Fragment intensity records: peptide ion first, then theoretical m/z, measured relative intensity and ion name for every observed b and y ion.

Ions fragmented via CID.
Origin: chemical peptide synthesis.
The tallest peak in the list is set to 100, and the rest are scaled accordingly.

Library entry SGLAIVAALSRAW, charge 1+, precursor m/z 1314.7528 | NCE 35
432.235 1 y3
442.266 3 b5
519.267 3 y4
541.334 4 b6
612.372 13 b7
632.352 4 y5
683.409 23 b8
703.389 9 y6
774.426 8 y7
796.493 18 b9
873.494 5 y8
883.525 5 b10
986.578 6 y9
1039.626 100 b11
1057.615 10 y10
1110.663 79 b12
1170.699 7 y11
1227.721 11 y12

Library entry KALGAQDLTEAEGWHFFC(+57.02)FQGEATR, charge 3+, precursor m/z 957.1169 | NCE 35
276.167 1 y2
285.174 4 b6 2+
313.223 2 b3
331.167 1 y6 2+
347.204 10 y3
370.245 5 b4
399.229 1 b8 2+
441.282 10 b5
449.753 1 b9 2+
476.246 2 y4
514.275 4 b10 2+
533.268 22 y5
549.793 3 b11 2+
558.251 4 y9 2+
569.341 7 b6
614.314 5 b12 2+
661.326 11 y6
684.367 16 b7
700.314 40 y11 2+
735.865 4 b14 2+
793.354 11 y12 2+
797.452 14 b8
804.394 72 b15 2+
808.395 26 y7
821.865 31 y13 2+
877.928 34 b16 2+
886.386 15 y14 2+
898.499 18 b9
921.904 33 y15 2+
951.463 2 b17 2+
968.425 39 y8
986.426 19 y16 2+
1027.542 15 b10
1031.478 16 b18 2+
1036.950 41 y17 2+
1093.492 50 y18 2+
1098.579 13 b11
1105.012 5 b19 2+
1115.494 83 y9
1151.005 15 y19 2+
1197.552 8 b21 2+
1215.034 14 y20 2+
1227.622 26 b12
1250.553 23 y21 2+
1262.073 7 b22 2+
1262.562 100 y10
1279.064 77 y22 2+
1284.643 11 b13
1297.592 10 b23 2+
1335.606 50 y23 2+
1348.116 1 b24 2+
1371.124 16 y24 2+
1399.621 32 y11
1470.722 25 b14
1585.700 3 y12
1607.781 2 b15
1642.722 26 y13
1771.765 1 y14
1842.802 3 y15
1971.844 1 y16

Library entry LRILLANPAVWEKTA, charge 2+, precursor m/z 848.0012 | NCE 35
270.192 1 b2
319.198 4 y3
383.277 1 b3
397.766 1 b7 2+
402.716 1 y7 2+
446.292 1 b8 2+
448.240 3 y4
451.243 1 y8 2+
481.811 3 b9 2+
496.361 4 b4
508.264 1 y9 2+
531.345 2 b10 2+
600.325 1 y11 2+
609.445 8 b5
624.385 5 b11 2+
634.320 14 y5
680.482 15 b6
688.906 6 b12 2+
713.409 1 y13 2+
733.388 4 y6
752.954 5 b13 2+
791.459 1 y14 2+
794.525 58 b7
803.477 100 b14 2+
891.577 2 b8
901.478 11 y8
962.615 18 b9
1015.521 4 y9
1061.683 93 b10
1086.558 4 y10
1199.642 2 y11
1247.762 32 b11
1312.726 1 y12
1376.805 45 b12
1425.810 2 y13
1504.900 4 b13
1581.911 1 y14

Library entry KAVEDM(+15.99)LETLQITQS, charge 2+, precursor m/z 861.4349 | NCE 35
299.208 3 b3
335.156 17 y3
402.202 1 b7 2+
428.250 7 b4
448.240 12 y4
543.277 6 b5
573.789 5 b10 2+
576.299 27 y5
637.818 25 b11 2+
689.383 9 y6
690.313 9 b6
694.361 64 b12 2+
744.884 59 b13 2+
790.430 28 y7
803.397 17 b7
808.914 75 b14 2+
919.473 9 y8
932.439 43 b8
1032.557 4 y9
1033.487 20 b9
1146.571 75 b10
1179.593 3 y10
1274.630 54 b11
1294.620 4 y11
1387.714 100 b12
1423.662 7 y12
1488.761 31 b13
1522.730 1 y13

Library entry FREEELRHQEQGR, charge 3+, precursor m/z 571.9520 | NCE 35
175.119 2 y1
217.113 1 b3 2+
232.140 1 y2
245.124 2 y4 2+
304.177 3 b2
309.154 1 y5 2+
346.156 1 b5 2+
360.199 15 y3
377.683 7 y6 2+
402.698 1 b6 2+
433.219 3 b3
455.734 3 y7 2+
480.749 17 b7 2+
489.242 8 y4
512.276 100 y8 2+
549.278 4 b8 2+
562.262 20 b4
613.307 4 b9 2+
617.300 8 y5
641.318 11 y10 2+
677.829 26 b10 2+
691.305 57 b5
705.840 16 y11 2+
741.858 3 b11 2+
754.359 27 y6
770.369 14 b12 2+
783.890 1 y12 2+
804.389 4 b6
910.460 1 y7
960.490 1 b7
1023.544 1 y8
1097.549 1 b8
1225.607 1 b9

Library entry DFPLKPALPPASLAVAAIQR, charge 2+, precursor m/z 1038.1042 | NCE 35
303.178 1 y2
360.155 4 b3
416.262 1 y3
473.239 4 b4
487.299 2 y4
500.301 1 y10 2+
558.336 2 y5
574.329 1 b11 2+
597.354 3 y12 2+
601.334 2 b5
617.845 1 b12 2+
657.404 1 y6
674.387 1 b13 2+
689.414 1 y14 2+
698.387 1 b6
728.441 1 y7
737.941 2 y15 2+
759.440 1 b15 2+
769.424 2 b7
794.958 1 b16 2+
801.988 5 y16 2+
830.477 1 b17 2+
841.525 1 y8
858.530 1 y17 2+
882.508 18 b8
907.057 28 y18 2+
928.557 2 y9
979.561 2 b9
980.591 65 y19 2+
999.595 1 y10
1076.614 1 b10
1096.647 3 y11
1147.651 1 b11
1193.700 77 y12
1234.683 1 b12
1306.784 5 y13
1347.767 1 b13
1377.821 4 y14
1418.804 1 b14
1474.874 100 y15
1517.873 1 b15
1588.910 1 b16
1602.969 1 y16
1659.947 1 b17
1716.053 1 y17
1773.031 1 b18
1901.089 1 b19

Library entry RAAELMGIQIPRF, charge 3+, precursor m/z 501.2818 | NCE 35
150.095 1 b3 2+
166.086 31 y1
210.124 4 y3 2+
228.146 2 b2
266.666 4 y4 2+
271.158 1 b5 2+
299.183 4 b3
322.187 20 y2
330.695 21 y5 2+
365.189 19 b7 2+
387.237 16 y6 2+
415.748 11 y7 2+
419.240 100 y3
421.731 90 b8 2+
428.225 13 b4
481.268 22 y8 2+
485.761 47 b9 2+
532.324 44 y4
537.810 1 y9 2+
541.309 13 b5
542.303 93 b10 2+
590.829 3 b11 2+
602.331 2 y10 2+
660.383 74 y5
668.880 18 b12 2+
672.350 19 b6
673.368 7 y12 2+
729.371 44 b7
773.467 3 y6
830.488 8 y7
842.455 10 b8
970.514 8 b9

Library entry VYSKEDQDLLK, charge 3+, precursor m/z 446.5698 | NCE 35
147.113 1 y1
187.144 1 y3 2+
239.637 1 b4 2+
260.197 1 y2
263.139 6 b2
304.158 1 b5 2+
308.687 1 y5 2+
350.171 1 b3
361.671 1 b6 2+
366.200 1 y6 2+
373.281 2 y3
425.701 1 b7 2+
430.722 1 y7 2+
478.266 1 b4
483.214 1 b8 2+
488.308 1 y4
494.769 1 y8 2+
538.285 100 y9 2+
596.298 1 b10 2+
607.309 1 b5
616.366 1 y5
619.817 51 y10 2+
722.336 1 b6
731.393 1 y6
850.394 1 b7
860.436 1 y7
965.421 1 b8
988.531 1 y8
1078.505 1 b9

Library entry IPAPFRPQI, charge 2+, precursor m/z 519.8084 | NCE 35
211.144 11 b2
257.161 1 y4 2+
260.160 1 y2
282.181 13 b3
330.695 1 y5 2+
357.213 3 y3
379.221 33 y6 2+
379.234 33 b4
390.232 2 b7 2+
414.740 19 y7 2+
454.261 23 b8 2+
463.266 100 y8 2+
513.314 2 y4
660.383 4 y5
682.404 2 b6
757.436 55 y6
779.456 1 b7
828.473 26 y7
907.515 6 b8
925.525 4 y8

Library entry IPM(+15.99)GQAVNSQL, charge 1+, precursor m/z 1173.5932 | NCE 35
415.201 3 b4
461.235 1 y4
543.260 18 b5
560.304 2 y5
614.297 40 b6
631.341 7 y6
713.365 75 b7
759.400 3 y7
816.421 26 y8
827.408 68 b8
914.440 28 b9
963.456 32 y9
1042.499 100 b10
1060.509 70 y10